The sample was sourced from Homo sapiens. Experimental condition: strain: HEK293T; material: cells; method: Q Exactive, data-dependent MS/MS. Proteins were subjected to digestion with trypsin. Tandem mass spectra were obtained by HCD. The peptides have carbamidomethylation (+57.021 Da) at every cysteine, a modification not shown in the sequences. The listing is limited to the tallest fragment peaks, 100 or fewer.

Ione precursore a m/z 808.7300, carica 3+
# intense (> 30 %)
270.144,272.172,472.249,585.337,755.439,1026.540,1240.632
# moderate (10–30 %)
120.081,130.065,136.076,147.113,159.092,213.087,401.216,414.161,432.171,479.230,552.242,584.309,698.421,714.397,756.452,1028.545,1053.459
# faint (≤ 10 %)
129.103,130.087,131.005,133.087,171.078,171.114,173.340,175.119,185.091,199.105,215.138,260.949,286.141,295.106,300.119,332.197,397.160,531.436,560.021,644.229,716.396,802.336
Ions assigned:
| m/z | ion |
|---|---|
| 159.092 | imm(W) |
| 171.114 | internal GL |
| 175.119 | y1 |
| 185.091 | internal PS |
| 213.087 | internal PD |
| 270.144 | internal TPA |
| 272.172 | y2 |
| 286.141 | internal PST |
| 300.119 | internal PDS |
| 401.216 | y3 |
| 414.161 | b4-H2O |
| 432.171 | b4 |
| 472.249 | y4 |
| 585.337 | y5 |
| 698.421 | y6 |
| 755.439 | y7 |
| 1028.545 | y9 |
| 1053.459 | b11-H2O |
| 1240.632 | y11 |
Leading candidate: ESNTPAPSTQ[Deamidated]GLPDSWGIIAEPR, probability 0.75; alternatively ESNTPAPSTQGLPDSWGIIAEPR selected as M+1, probability 0.15
Either deamidation, or the instrument picked a heavier isotope.
Protein match: Insulin receptor substrate 4 (IRS4, O14654); Location: 930-952; Measured neutral mass: 2423.168 Da